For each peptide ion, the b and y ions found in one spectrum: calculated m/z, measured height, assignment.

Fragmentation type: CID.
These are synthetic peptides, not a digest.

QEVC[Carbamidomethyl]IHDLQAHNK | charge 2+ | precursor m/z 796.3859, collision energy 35
(258.11,8) b2;
(261.16,8) y2;
(357.18,13) b3;
(384.18,3) b6++;
(398.21,19) y3;
(413.21,10) y7++;
(441.69,6) b7++;
(469.25,21) y4;
(481.74,2) y8++;
(498.23,4) b8++;
(517.21,7) b4;
(538.29,2) y9++;
(562.26,3) b9++;
(597.31,18) y5;
(618.30,38) y10++;
(630.29,13) b5;
(666.31,8) b11++;
(667.84,87) y11++;
(710.39,72) y6;
(723.33,84) b12++;
(732.36,100) y12++;
(767.35,18) b6;
(825.42,43) y7;
(882.38,16) b7;
(962.48,64) y8;
(995.46,18) b8;
(1075.56,14) y9;
(1123.52,13) b9;
(1194.56,10) b10;
(1235.59,25) y10;
(1331.62,7) b11;
(1334.66,6) y11;
(1445.66,11) b12;
(1463.71,2) y12

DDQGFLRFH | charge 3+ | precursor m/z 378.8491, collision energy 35
(152.08,1) y2++;
(156.08,10) y1;
(230.13,11) y3++;
(231.06,30) b2;
(286.67,26) y4++;
(303.15,5) y2;
(359.12,14) b3;
(360.20,25) y5++;
(388.71,100) y6++;
(416.14,3) b4;
(416.70,3) b7++;
(452.74,70) y7++;
(459.25,5) y3;
(510.26,25) y8++;
(563.21,1) b5;
(572.33,6) y4;
(676.29,1) b6;
(719.40,1) y5;
(776.42,1) y6;
(832.39,1) b7;
(904.48,1) y7

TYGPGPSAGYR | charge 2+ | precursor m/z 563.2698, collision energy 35
(175.12,1) y1;
(265.12,9) b2;
(277.14,1) y5++;
(322.14,6) b3;
(325.67,1) y6++;
(338.18,1) y2;
(354.18,1) y7++;
(395.20,4) y3;
(402.70,23) y8++;
(419.19,1) b4;
(431.21,100) y9++;
(466.24,1) y4;
(476.21,2) b5;
(512.75,5) y10++;
(553.27,1) y5;
(573.27,1) b6;
(650.33,8) y6;
(660.30,1) b7;
(707.35,4) y7;
(731.34,1) b8;
(788.36,1) b9;
(804.40,16) y8;
(861.42,38) y9;
(951.42,1) b10;
(1024.48,1) y10

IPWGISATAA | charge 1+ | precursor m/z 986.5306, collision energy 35
(397.22,4) b3;
(420.21,1) y5;
(454.24,53) b4;
(533.29,2) y6;
(567.33,28) b5;
(590.31,4) y7;
(654.36,12) b6;
(725.40,38) b7;
(776.39,16) y8;
(826.45,44) b8;
(873.45,22) y9;
(897.48,100) b9

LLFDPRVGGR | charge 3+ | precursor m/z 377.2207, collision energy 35
(116.57,1) y2++;
(145.08,1) y3++;
(175.12,1) y1;
(194.62,1) y4++;
(227.18,20) b2;
(272.67,1) y5++;
(289.16,1) y3;
(371.72,1) b6++;
(374.24,1) b3;
(388.23,1) y4;
(421.25,1) b7++;
(449.76,1) b8++;
(452.24,100) y8++;
(478.27,1) b9++;
(489.27,64) b4;
(508.79,6) y9++;
(544.33,1) y5;
(586.32,1) b5;
(641.38,1) y6;
(742.42,1) b6;
(756.41,1) y7

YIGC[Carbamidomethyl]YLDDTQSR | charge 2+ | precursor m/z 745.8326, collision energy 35
(262.15,4) y2;
(277.15,11) b2;
(334.18,5) b3;
(361.16,1) y6++;
(390.21,6) y3;
(491.26,19) y4;
(494.21,10) b4;
(499.23,1) y8++;
(579.25,2) y9++;
(606.28,22) y5;
(607.76,24) y10++;
(657.27,13) b5;
(664.30,6) y11++;
(721.31,57) y6;
(770.35,13) b6;
(834.40,49) y7;
(885.38,10) b7;
(997.46,53) y8;
(1000.41,8) b8;
(1101.46,5) b9;
(1157.49,10) y9;
(1214.51,100) y10;
(1229.51,5) b10;
(1316.55,2) b11;
(1327.59,1) y11

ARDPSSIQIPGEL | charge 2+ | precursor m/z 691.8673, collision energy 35
(228.15,1) b2;
(261.14,1) y2;
(318.17,1) y3;
(343.17,1) b3;
(364.19,1) b7++;
(415.22,73) y4;
(428.22,1) b8++;
(440.23,1) b4;
(484.76,1) b9++;
(527.26,2) b5;
(528.30,8) y5;
(533.29,3) b10++;
(614.29,2) b6;
(626.32,29) b12++;
(656.35,6) y12++;
(656.36,6) y6;
(727.37,9) b7;
(769.45,1) y7;
(855.43,8) b8;
(856.48,4) y8;
(943.51,1) y9;
(968.52,100) b9;
(1040.56,8) y10;
(1065.57,1) b10;
(1122.59,1) b11;
(1155.59,1) y11;
(1251.63,1) b12

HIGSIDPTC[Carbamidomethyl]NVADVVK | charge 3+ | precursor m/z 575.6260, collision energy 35
(173.13,3) y3++;
(198.11,1) b4++;
(246.18,10) y2;
(251.15,15) b2;
(266.16,1) y5++;
(308.17,6) b3;
(312.16,2) b6++;
(345.25,10) y3;
(360.69,8) b7++;
(395.20,5) b4;
(411.21,32) b8++;
(452.73,30) y8++;
(460.28,19) y4;
(491.23,23) b9++;
(503.26,9) y9++;
(508.29,20) b5;
(531.31,83) y5;
(548.25,34) b10++;
(551.78,83) y10++;
(597.78,100) b11++;
(609.30,13) y11++;
(623.31,96) b6;
(630.38,27) y6;
(633.30,18) b12++;
(665.84,3) y12++;
(690.81,14) b13++;
(709.35,2) y13++;
(720.37,7) b7;
(737.86,4) y14++;
(740.35,54) b14++;
(744.43,45) y7;
(789.88,55) b15++;
(794.41,2) y15++;
(821.42,16) b8;
(904.46,25) y8;
(981.45,2) b9;
(1005.50,4) y9;
(1095.49,1) b10;
(1102.56,3) y10

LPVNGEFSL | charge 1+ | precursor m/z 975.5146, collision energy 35
(310.21,6) b3;
(366.20,7) y3;
(424.26,19) b4;
(481.28,11) b5;
(495.24,1) y4;
(552.27,2) y5;
(610.32,61) b6;
(666.31,30) y6;
(757.39,58) b7;
(765.38,16) y7;
(844.42,100) b8;
(862.43,79) y8

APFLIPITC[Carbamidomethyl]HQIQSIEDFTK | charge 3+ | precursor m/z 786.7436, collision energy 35
(248.16,1) y2;
(316.17,2) b3;
(320.15,1) y5++;
(395.23,1) y3;
(420.21,1) y7++;
(429.25,6) b4;
(484.24,1) y8++;
(510.26,1) y4;
(542.33,13) b5;
(639.30,2) y5;
(639.39,2) b6;
(673.34,1) y11++;
(696.38,2) b12++;
(752.38,2) y6;
(752.47,2) b7;
(753.36,1) y12++;
(760.41,1) b13++;
(803.88,3) y13++;
(803.92,3) b14++;
(839.41,1) y7;
(853.52,1) b8;
(860.42,1) y14++;
(860.47,1) b15++;
(908.95,100) y15++;
(965.49,21) y16++;
(967.47,1) y8;
(982.50,1) b17++;
(1013.55,1) b9;
(1022.03,10) y17++;
(1056.04,1) b18++;
(1080.56,2) y9;
(1095.57,15) y18++;
(1144.09,1) y19++;
(1150.61,1) b10;
(1208.62,1) y10;
(1278.67,1) b11;
(1345.67,1) y11;
(1391.75,1) b12;
(1505.71,1) y12;
(1519.81,1) b13;
(1606.75,1) y13;
(1606.84,1) b14;
(1816.89,1) y15

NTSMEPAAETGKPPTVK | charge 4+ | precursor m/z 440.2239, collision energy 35
(147.11,1) y1;
(174.12,1) y3++;
(216.10,11) b2;
(223.81,1) y6+++;
(242.82,1) y7+++;
(246.18,2) y2;
(271.17,1) y5++;
(303.13,3) b3;
(319.52,1) y9+++;
(335.22,1) y6++;
(343.20,2) y10+++;
(347.23,1) y3;
(363.73,1) y7++;
(399.23,100) y12+++;
(414.25,4) y8++;
(434.17,2) b4;
(442.24,1) y13+++;
(444.28,1) y4;
(478.77,5) y9++;
(485.92,3) y14+++;
(514.29,41) y10++;
(514.93,41) y15+++;
(541.33,16) y5;
(548.62,2) y16+++;
(549.81,18) y11++;
(563.21,43) b5;
(598.34,89) y12++;
(609.28,1) b12++;
(657.80,1) b13++;
(660.27,3) b6;
(662.86,4) y13++;
(669.43,1) y6;
(706.33,4) b14++;
(726.45,1) y7;
(728.38,1) y14++;
(731.30,3) b7;
(802.34,1) b8;
(827.50,1) y8